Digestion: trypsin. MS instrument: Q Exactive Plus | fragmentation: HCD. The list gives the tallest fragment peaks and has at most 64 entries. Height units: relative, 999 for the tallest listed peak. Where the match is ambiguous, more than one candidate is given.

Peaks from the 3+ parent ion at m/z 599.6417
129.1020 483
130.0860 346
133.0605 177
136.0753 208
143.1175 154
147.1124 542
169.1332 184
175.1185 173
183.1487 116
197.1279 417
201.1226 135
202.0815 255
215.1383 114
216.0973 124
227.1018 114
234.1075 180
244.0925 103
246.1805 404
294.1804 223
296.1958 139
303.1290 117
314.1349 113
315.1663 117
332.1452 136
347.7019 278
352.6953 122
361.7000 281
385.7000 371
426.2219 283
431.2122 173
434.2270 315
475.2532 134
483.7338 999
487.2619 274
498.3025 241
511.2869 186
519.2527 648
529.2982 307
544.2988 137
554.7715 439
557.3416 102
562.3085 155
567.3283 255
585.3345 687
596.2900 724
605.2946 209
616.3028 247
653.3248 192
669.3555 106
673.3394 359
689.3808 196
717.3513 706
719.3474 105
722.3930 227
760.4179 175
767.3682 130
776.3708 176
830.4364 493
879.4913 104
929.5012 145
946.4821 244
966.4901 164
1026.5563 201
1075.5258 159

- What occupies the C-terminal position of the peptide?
  K, lysine.

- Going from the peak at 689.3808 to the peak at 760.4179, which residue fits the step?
  The spacing of 71.0371 matches alanine (A), whose residue mass is 71.0371.

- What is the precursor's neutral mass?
  The m/z less the proton mass (1.00728), all multiplied by 3, is 1795.903 Da.

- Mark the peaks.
  - 129.1020: y1-H2O
- 130.0860: y1-NH3
- 147.1124: y1
- 197.1279: internal TL-H2O
- 201.1226: internal LS
- 215.1383: internal TL
- 246.1805: y2
- 352.6953: b6-H2O^2
- 361.7000: b6^2
- 426.2219: b7^2
- 475.2532: y4
- 483.7338: b8^2
- 498.3025: b4
- 519.2527: b9^2
- 554.7715: b10^2
- 557.3416: a5
- 567.3283: b5-H2O
- 585.3345: b5
- 596.2900: b11-H2O^2
- 605.2946: b11^2
- 653.3248: b12-NH3^2
- 689.3808: y6
- 722.3930: b6
- 760.4179: y7
- 767.3682: b14-H2O^2
- 776.3708: b14^2
- 946.4821: y9
- 1075.5258: y10

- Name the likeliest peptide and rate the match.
  RDLLSHEDAATLNDVK [confident, 99%]

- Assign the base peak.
  The identity of the m/z 483.7338 peak is b8^2: the first 8 residues (RDLLSHED), charge 2+.

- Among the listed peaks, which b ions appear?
  b4, b5, b6, b7, b8, b9, b10, b11 and b14.

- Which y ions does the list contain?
  y1, y2, y4, y6, y7, y9 and y10.

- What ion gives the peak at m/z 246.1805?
  Peak m/z 246.1805 -> y2: the last 2 residues (VK), charge 1+.